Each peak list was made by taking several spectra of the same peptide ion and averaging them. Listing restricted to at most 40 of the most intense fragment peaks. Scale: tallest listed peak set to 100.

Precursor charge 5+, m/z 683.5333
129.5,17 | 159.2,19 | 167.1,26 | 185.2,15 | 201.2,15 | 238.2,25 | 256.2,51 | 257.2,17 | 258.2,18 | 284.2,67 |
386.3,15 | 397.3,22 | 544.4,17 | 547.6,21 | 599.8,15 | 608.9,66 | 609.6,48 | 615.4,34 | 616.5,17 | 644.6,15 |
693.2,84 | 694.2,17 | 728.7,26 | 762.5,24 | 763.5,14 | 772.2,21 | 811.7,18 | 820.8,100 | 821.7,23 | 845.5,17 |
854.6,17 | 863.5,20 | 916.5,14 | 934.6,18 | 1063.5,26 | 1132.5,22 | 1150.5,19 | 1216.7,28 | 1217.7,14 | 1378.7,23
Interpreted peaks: {"616.5": "y(5)", "854.6": "y(7) +HT", "1216.7": "y(11)", "608.9": "y(11)^2", "644.6": "y(12)^2 +A", "693.2": "y(13)^2 +P", "728.7": "y(14)^2 +A", "772.2": "y(15)^2 +S", "820.8": "y(16)^2 +P", "547.6": "y(16)^3", "544.4": "b(4)", "615.4": "b(5) +A", "762.5": "b(6) +F", "863.5": "b(7) +T", "934.6": "b(8) +A", "1063.5": "b(9) +E", "1150.5": "b(10) +S", "1378.7": "b(12) +PM", "258.2": "y(2)-NH3", "386.3": "y(3)-H2O", "811.7": "y(16)-H2O^2", "845.5": "b(7)-H2O", "916.5": "b(8)-H2O", "1132.5": "b(10)-H2O", "159.2": "Imm-W", "763.5": "b(6) 13C", "1217.7": "y(11) 13C"}
Sequence: DQYHAFTAESPMPWLPSAPAPGHAHTLVEQK
Est. probability: 0.99
Chemical formula: C155H225N41O45S; Matched intensity: 67%

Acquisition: The sample material stems from Zea mays. The experiment used HCD for fragmentation. Expect fragment mass errors of up to 0.5 m/z.